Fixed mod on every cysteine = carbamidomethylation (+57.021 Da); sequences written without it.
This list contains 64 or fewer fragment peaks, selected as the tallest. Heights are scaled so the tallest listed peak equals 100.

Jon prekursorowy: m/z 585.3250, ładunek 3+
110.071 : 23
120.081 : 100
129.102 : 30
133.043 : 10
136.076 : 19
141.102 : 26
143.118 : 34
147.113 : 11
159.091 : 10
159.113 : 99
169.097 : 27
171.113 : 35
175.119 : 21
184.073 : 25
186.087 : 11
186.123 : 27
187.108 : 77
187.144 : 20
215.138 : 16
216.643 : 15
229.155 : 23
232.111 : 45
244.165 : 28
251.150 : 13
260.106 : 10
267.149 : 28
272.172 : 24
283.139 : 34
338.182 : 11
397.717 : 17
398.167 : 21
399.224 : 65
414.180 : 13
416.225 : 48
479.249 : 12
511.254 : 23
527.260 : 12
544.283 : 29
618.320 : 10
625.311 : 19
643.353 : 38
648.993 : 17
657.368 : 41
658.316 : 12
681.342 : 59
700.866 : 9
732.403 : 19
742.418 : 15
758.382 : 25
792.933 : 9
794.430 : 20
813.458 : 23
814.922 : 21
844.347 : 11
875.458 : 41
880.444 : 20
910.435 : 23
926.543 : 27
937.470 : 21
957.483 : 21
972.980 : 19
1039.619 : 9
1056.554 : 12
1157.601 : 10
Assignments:
175.12,y1
272.17,y2
643.35,y4
742.42,y5
813.46,y6
926.54,y7
1039.62,y8
171.11,b2
143.12,a2
120.08,imm. F
ID: AVFPDGQILAVK(+114.04)EPR
Estimated confidence: 99%
PTMs: a diglycine remnant of ubiquitin on K12
Chemical formula: C79H128N22O23
Calculated mass: 1752.9523 Da
Intensity explained: 20%
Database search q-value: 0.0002
Source protein: FOG: TPR repeat (A0A0F7STN6)
Location: 149-163
Organism: Phaffia rhodozyma
Neutral mass: 1752.953 Da
Order not fixed by the main ion series: A1-V2, F3-Q7, K12-E13

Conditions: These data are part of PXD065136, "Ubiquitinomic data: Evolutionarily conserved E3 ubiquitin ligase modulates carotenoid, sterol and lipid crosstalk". Sample from Phaffia rhodozyma. The digest was prepared with trypsin. Note that the data were acquired on Q Exactive HF-X with HCD fragmentation.